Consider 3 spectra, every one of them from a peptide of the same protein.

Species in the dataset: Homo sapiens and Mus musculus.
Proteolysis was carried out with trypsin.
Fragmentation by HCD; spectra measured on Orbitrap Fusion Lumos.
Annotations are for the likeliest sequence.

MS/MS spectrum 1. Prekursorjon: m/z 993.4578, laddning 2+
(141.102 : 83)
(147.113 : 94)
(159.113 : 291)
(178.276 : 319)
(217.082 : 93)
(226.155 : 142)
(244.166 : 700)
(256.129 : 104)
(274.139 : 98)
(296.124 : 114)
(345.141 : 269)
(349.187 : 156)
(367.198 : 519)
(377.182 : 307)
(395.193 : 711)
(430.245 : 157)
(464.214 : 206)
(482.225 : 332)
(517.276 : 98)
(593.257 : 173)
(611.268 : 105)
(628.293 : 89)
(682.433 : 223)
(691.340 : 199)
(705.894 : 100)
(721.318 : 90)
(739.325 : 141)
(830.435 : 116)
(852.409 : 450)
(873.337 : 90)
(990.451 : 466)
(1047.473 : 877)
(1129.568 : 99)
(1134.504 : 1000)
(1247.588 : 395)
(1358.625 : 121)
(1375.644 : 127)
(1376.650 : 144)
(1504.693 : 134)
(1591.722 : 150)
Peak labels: y_11 = 1134.504, y_10 = 1047.473, b_4 = 395.193, y_2 = 244.166, a_4 = 367.198, y_9 = 990.451, b_8 = 852.409, y_12 = 1247.588, b_5 = 482.225, b_4-H2O = 377.182, SEQ internal = 345.141, b_5-H2O = 464.214, y_6 = 691.340, b_6-H2O = 593.257, y_3 = 430.245, y_15 = 1591.722, y_13+i = 1376.650, y_2-H2O = 226.155, b_7 = 739.325, y_14 = 1504.693, y_13 = 1375.644, y_13-NH3 = 1358.625, b_3 = 296.124, b_6 = 611.268, SVS-H2O internal = 256.129, SVS internal = 274.139, y_4 = 517.276, y_1 = 147.113, SE internal = 217.082, b_7-H2O = 721.318, PSVSEQ internal = 628.293
Sequence: (-17.03)-QPSVSEQLSGPSDSSSWPK
Reliability: 0.99

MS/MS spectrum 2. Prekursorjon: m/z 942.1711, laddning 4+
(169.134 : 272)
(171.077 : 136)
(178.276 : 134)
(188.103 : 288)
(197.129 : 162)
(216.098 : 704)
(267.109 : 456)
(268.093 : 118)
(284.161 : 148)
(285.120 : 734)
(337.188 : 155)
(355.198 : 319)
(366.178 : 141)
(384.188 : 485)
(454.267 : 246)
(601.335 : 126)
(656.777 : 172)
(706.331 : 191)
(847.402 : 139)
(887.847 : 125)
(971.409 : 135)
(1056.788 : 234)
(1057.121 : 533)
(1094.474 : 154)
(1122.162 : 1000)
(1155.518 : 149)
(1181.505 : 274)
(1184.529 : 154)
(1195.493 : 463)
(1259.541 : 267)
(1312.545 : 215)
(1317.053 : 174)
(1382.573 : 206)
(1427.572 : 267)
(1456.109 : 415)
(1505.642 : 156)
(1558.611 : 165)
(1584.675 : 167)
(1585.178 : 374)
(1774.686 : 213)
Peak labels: y_28(3+) = 1122.162, b_3-H2O = 285.120, b_2 = 216.098, y_26(3+)+i = 1057.121, b_4-H2O = 384.188, y_19(2+) = 1195.493, y_23(2+) = 1456.109, y_26(2+)+i = 1585.178, KPE internal = 355.198, a_2 = 188.103, y_9 = 1181.505, VP-CO internal = 169.134, y_20(2+) = 1259.541, y_11 = 1427.572, PVSAV internal = 454.267, y_26(3+) = 1056.788, y_10 = 1312.545, y_14 = 1774.686, y_22(2+) = 1382.573, y_5 = 706.331, y_21(2+) = 1317.053, y_10(2+) = 656.777, y_26(2+) = 1584.675, y_12 = 1558.611, VP internal = 197.129, y_24(2+) = 1505.642, KPE-H2O internal = 337.188, y_8 = 1094.474, SVP internal = 284.161, PVSAVF internal = 601.335, y_14(2+) = 887.847
Sequence: NTSVPVSAVFMDKPEEFISEMDMSC(+57.02)EVNEC(+57.02)RK
Reliability: 0.99

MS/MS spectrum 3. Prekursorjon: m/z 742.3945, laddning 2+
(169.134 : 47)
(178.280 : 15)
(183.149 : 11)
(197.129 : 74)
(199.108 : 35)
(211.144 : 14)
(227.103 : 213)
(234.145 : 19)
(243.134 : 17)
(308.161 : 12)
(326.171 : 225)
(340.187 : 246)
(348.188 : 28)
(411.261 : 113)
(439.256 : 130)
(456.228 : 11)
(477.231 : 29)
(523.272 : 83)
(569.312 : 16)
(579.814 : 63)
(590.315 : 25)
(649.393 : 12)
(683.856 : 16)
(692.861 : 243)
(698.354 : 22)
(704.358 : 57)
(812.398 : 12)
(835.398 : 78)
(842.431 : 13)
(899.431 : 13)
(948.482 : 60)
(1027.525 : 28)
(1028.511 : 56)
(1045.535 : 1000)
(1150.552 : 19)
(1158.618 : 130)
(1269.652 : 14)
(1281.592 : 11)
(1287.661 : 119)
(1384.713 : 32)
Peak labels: y_9 = 1045.535, PEL internal = 340.187, y_12(2+) = 692.861, b_3 = 326.171, PE internal = 227.103, b_4 = 439.256, y_10 = 1158.618, y_11 = 1287.661, a_4 = 411.261, y_9(2+) = 523.272, y_7 = 835.398, b_2 = 197.129, y_10(2+) = 579.814, y_8 = 948.482, y_6 = 704.358, y_9-NH3 = 1028.511, a_2 = 169.134, PE-CO internal = 199.108, y_12 = 1384.713, y_4 = 477.231, y_3 = 348.188, y_9-H2O = 1027.525, y_5 = 590.315, PLMNLE internal = 698.354, y_2 = 234.145, EL internal = 243.134, PLMNL internal = 569.312, y_12-H2O(2+) = 683.856, LP internal = 211.144, y_11-H2O = 1269.652, b_3-H2O = 308.161, b_6 = 649.393, PLMN internal = 456.228, LP-CO internal = 183.149
Sequence: VPELPLMNLENSK
Reliability: 0.99

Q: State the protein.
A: Little elongation complex subunit 2 (ICE2, Q659A1, Homo sapiens).

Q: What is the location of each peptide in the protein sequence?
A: NTSVPVSAVFMDKPEEFISEMDMSCEVNECRK (354-385), VPELPLMNLENSK (663-675), QPSVSEQLSGPSDSSSWPK (676-694).

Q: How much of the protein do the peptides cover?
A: 64 of its 982 residues (7%).